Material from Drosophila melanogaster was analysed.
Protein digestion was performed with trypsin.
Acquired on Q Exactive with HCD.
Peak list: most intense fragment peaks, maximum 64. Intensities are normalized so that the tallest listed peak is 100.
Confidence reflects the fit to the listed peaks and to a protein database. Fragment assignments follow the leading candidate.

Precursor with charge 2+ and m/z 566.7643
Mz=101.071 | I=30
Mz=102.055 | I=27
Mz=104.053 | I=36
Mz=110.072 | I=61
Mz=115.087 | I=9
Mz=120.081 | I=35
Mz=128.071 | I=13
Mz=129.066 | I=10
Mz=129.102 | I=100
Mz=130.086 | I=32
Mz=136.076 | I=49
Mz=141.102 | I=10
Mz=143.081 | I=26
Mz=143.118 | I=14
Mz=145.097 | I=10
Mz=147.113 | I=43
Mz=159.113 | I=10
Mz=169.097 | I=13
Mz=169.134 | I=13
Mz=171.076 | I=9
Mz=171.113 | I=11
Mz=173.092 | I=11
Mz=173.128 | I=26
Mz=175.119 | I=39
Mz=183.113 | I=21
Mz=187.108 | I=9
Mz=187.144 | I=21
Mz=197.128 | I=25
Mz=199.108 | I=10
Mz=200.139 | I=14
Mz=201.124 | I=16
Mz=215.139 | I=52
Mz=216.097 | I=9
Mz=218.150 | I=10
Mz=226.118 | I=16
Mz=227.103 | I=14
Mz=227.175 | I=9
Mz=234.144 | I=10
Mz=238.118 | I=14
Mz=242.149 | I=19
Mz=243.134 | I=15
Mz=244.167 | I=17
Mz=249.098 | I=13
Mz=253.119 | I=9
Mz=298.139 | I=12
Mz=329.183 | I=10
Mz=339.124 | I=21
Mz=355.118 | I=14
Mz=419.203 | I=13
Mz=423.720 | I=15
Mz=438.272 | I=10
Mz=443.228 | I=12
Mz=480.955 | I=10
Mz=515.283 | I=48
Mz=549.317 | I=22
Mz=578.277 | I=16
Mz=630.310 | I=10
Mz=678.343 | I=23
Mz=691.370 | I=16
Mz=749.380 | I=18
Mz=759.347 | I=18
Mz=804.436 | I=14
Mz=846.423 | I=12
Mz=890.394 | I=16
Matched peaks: {"y1": 147.113, "y2": 218.150, "y5": 515.283, "y6": 630.310, "y7": 759.347, "y8": 890.394, "b2": 243.134, "y1-H2O": 129.102, "y1-NH3": 130.086, "y2-H2O": 200.139, "y2-NH3": 201.124, "a1": 102.055, "a2": 215.139, "internal PEA": 298.139, "Imm-M": 104.053}
What it could be:
* ELMEDPEAAK [high]
Modifications: none
Theoretical neutral mass: 1131.5118 Da
Error: +2.0 ppm
Intensity explained: 35%
Bonds covered: 6 of 9
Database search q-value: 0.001
Organism: Drosophila melanogaster